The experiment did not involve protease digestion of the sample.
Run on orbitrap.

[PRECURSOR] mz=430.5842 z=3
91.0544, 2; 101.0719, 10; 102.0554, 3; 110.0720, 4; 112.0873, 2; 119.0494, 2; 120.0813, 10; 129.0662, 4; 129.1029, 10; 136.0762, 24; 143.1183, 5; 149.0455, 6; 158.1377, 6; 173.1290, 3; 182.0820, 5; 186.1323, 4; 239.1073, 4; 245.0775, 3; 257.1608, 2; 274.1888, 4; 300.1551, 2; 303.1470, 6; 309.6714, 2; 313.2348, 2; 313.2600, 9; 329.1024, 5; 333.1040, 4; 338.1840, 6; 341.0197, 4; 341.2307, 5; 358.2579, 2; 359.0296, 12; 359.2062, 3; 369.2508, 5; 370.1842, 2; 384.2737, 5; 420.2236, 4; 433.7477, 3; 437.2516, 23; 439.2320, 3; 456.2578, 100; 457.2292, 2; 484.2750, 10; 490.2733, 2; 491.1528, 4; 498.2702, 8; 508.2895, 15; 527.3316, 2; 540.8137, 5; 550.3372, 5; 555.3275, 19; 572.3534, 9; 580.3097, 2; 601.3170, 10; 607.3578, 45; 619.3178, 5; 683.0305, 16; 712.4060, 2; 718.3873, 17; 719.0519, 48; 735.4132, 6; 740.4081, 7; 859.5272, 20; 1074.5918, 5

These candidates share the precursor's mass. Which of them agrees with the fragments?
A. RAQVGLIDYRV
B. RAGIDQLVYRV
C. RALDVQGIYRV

Answer C: RALDVQGIYRV.

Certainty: firm
Fragment assignments: 101.0719 = Imm-Q | 112.0873 = Imm-R-NH3 | 136.0762 = Imm-Y | 257.1608 = y2-NH3 | 274.1888 = y2 | 300.1551 = internal ALD | 313.2348 = a3 | 341.2307 = b3 | 420.2236 = y3-NH3 | 437.2516 = y3 | 439.2320 = b4-NH3 | 456.2578 = b4 | 527.3316 = a5 | 550.3372 = y4 | 555.3275 = b5 | 607.3578 = y5 | 718.3873 = y6-NH3 | 735.4132 = y6 | 740.4081 = b7